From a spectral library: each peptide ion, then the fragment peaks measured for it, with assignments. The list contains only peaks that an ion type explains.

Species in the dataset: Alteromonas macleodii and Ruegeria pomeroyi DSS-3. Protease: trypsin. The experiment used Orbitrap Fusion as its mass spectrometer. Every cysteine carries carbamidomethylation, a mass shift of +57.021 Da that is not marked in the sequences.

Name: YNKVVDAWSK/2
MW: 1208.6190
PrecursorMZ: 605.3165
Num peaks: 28
159.09 48 immonium W
216.13 17 y2-18
234.14 77 y2
243.15 24 internal-NK
250.12 11 a2
258.12 9 internal-AW
261.09 24 b2-17
278.11 35 b2
286.14 14 internal-VDA
314.17 12 internal-VVD
342.21 12 internal-NKV
345.16 11 internal-AWS
385.21 17 internal-VVDA
388.20 9 b3-18
389.18 27 b3-17
406.21 14 b3
420.22 34 y3
466.76 20 y8^2
487.27 11 b4-18
488.25 18 b4-17
491.26 54 y4
505.28 34 b4
523.79 9 y9^2
596.81 11 precursor-17^2
705.36 100 y6
786.41 9 y7-18
804.42 84 y7
932.52 39 y8
Est. probability: 0.99

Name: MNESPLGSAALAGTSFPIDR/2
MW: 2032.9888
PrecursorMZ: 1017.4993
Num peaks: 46
175.12 69 y1
183.15 28 internal-PL-28
185.09 6 internal-SP
211.14 17 internal-PL
226.08 5 internal-NE-18
229.06 14 b2-17
244.09 23 internal-NE
246.09 60 b2
268.17 17 internal-PLG
290.15 11 y2
298.18 6 internal-SPL
313.11 16 internal-NES-18
331.12 26 internal-NES
355.20 18 internal-SPLG
358.11 10 b3-17
375.13 39 b3
426.24 8 internal-PLGSA
444.15 10 b4-18
445.14 16 b4-17
462.16 19 b4
483.26 14 y4-17
497.27 18 internal-PLGSAA
500.28 81 y4
647.35 20 y5
672.30 6 b6
729.32 6 b7
734.38 25 y6
777.92 5 y16-18^2
786.92 16 y16^2
816.36 6 b8
835.43 14 y7
892.45 93 y8
958.43 6 b10
963.49 95 y9
1076.57 60 y10
1147.61 69 y11
1218.64 50 y12
1305.68 40 y13
1344.70 5 y14-18
1345.68 6 y14-17
1362.70 89 y14
1475.78 17 y15
1554.81 8 y16-18
1555.82 9 y16-17
1572.84 100 y16
1659.87 19 y17
Est. probability: 0.99

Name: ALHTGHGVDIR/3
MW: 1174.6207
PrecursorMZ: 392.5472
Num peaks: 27
157.13 25 a2
158.09 5 y1-17
175.12 27 y1
185.13 3 b2
195.09 8 internal-GH
211.12 3 internal-HT-28
239.11 9 internal-HT
251.15 5 internal-LH
252.11 3 internal-GHG
271.18 6 y2-17
278.12 4 internal-HTG-18
288.20 100 y2
296.14 4 internal-HTG
304.18 3 b3-18
309.16 3 b6^2
322.19 4 b3
331.17 11 y9^3
348.69 6 y6^2
403.23 11 y3
409.18 6 internal-HGVD
427.73 4 y8^2
487.25 4 y9-18^2
496.26 4 y9^2
502.30 3 y4
559.32 22 y5
753.40 9 y7
854.45 7 y8
Est. probability: 0.99

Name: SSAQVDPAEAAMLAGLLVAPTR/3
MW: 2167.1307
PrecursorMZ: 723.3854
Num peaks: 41
157.13 9 internal-LA-28
169.10 5 internal-PA
171.11 9 internal-GL
175.07 10 b2
175.12 30 y1
185.13 5 internal-LA
185.16 19 internal-LV-28
200.10 17 internal-AQ
201.09 4 internal-AE
213.16 11 internal-LV
228.10 17 b3-18
242.15 16 internal-LAG
246.11 5 b3
284.20 5 internal-GLL
287.13 5 internal-SAQ
298.14 15 internal-PAE
356.19 25 y3-17
369.18 13 internal-PAEA
373.22 63 y3
374.17 23 b4
413.17 5 internal-DPAE
427.23 6 y4-17
440.21 13 internal-QVDP
444.26 91 y4
456.21 5 b5-17
473.24 24 b5
543.32 100 y5
571.25 11 internal-PAEAAM
588.26 16 b6
656.41 68 y6
769.49 18 y7
826.52 98 y8
885.39 15 b9
897.55 62 y9
956.43 18 b10
1009.46 9 b11-18
1010.63 21 y10
1027.47 37 b11
1141.68 6 y11
1158.51 22 b12
1399.65 8 b15
Est. probability: 0.99